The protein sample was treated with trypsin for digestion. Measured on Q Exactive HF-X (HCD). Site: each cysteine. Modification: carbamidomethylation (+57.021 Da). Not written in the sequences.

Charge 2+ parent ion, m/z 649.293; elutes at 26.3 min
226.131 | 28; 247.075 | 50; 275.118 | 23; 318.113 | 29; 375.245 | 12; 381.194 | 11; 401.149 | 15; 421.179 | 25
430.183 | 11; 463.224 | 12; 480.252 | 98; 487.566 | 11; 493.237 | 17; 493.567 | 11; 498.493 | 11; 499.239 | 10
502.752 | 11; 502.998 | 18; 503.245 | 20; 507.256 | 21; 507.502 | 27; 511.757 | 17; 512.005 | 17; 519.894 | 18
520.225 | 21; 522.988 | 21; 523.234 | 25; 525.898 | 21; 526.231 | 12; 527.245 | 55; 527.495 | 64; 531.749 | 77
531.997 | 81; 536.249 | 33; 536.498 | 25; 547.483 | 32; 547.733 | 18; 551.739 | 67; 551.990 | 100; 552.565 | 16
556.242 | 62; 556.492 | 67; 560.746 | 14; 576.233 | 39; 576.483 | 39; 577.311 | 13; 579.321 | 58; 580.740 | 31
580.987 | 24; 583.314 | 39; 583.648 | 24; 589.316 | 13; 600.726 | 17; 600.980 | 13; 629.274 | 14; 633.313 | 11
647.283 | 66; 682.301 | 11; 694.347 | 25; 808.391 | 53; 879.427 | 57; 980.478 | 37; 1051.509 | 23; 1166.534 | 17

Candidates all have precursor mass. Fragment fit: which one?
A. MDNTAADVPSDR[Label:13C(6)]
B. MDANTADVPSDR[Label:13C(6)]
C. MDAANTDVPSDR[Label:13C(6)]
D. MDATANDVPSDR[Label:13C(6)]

Select D (MDATANDVPSDR[Label:13C(6)]).

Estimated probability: 99%
Labelled peaks: 480.252 -> y4, 579.321 -> y5, 694.347 -> y6, 808.391 -> y7, 879.427 -> y8, 980.478 -> y9, 1051.509 -> y10, 1166.534 -> y11, 247.075 -> b2, 318.113 -> b3, 463.224 -> y4-NH3, 401.149 -> b4-H2O